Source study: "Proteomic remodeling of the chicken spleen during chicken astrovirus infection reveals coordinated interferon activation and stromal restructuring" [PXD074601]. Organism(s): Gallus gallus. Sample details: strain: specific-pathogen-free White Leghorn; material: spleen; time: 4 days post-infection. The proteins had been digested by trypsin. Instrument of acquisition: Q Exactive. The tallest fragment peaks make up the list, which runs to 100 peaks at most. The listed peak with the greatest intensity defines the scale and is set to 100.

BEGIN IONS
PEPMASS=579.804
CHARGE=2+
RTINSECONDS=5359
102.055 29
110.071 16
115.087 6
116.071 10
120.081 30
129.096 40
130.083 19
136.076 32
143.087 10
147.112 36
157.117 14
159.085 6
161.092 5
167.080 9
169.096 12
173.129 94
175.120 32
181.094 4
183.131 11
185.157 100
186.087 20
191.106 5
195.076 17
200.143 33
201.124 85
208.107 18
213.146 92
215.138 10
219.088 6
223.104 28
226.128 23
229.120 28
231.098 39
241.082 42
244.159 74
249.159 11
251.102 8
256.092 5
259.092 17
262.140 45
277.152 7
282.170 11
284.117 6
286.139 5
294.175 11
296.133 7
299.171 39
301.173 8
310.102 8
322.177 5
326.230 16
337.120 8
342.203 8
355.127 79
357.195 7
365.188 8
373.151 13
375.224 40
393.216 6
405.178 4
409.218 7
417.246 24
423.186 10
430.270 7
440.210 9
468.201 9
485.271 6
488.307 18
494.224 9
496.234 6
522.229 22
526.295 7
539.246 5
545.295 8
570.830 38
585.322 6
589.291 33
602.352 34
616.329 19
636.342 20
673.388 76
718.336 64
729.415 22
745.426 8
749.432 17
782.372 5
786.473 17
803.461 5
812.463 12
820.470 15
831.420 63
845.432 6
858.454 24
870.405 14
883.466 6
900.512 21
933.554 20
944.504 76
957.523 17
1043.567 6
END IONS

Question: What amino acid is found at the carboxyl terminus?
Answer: It is lysine (K).

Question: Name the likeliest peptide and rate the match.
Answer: EENLANILDK
Posterior probability: 99%

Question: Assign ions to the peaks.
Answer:
| m/z | ion |
|---|---|
| 102.055 | a(1) |
| 147.112 | y(1) |
| 231.098 | a(2) |
| 241.082 | b(2)-H2O |
| 259.092 | b(2) |
| 262.140 | y(2) |
| 299.171 | int. NLA |
| 342.203 | int. ILD |
| 355.127 | b(3)-H2O |
| 375.224 | y(3) |
| 488.307 | y(4) |
| 539.246 | b(5)-H2O |
| 585.322 | y(5)-NH3 |
| 602.352 | y(5) |
| 673.388 | y(6) |
| 786.473 | y(7) |
| 900.512 | y(8) |

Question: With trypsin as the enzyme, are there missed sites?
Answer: Zero missed sites.

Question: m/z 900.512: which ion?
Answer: That peak, m/z 900.512, is y(8): the last 8 residues (NLANILDK), charge 1+.

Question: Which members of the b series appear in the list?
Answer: b2.

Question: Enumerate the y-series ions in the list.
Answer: y1, y2, y3, y4, y5, y6, y7 and y8.